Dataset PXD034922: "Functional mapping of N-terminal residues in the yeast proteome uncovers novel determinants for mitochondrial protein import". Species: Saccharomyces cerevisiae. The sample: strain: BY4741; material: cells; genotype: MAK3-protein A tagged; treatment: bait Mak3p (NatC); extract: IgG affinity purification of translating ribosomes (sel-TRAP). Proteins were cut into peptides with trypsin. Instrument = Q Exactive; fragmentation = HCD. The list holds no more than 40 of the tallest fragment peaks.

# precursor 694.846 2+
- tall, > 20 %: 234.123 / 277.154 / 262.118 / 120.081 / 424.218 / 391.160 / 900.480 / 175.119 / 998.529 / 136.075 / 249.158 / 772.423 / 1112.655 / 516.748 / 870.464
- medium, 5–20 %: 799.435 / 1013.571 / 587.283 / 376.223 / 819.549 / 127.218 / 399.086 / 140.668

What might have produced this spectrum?
- NFEQALVYNYK (prob. 99%)

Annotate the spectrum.
120.081	imm F
136.075	imm Y
234.123	a2
262.118	b2
376.223	internal LVY
391.160	b3
424.218	y3
587.283	y4
799.435	y6
870.464	y7
998.529	y8

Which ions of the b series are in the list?
b2 and b3.

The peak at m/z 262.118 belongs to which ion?
Ion b2 is the peak at m/z 262.118: the first 2 residues (NF), charge 1+.

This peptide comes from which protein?
Nucleolar complex-associated protein 3 (NOC3, Q07896), residues 215 to 225.

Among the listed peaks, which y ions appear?
y3, y4, y6, y7 and y8.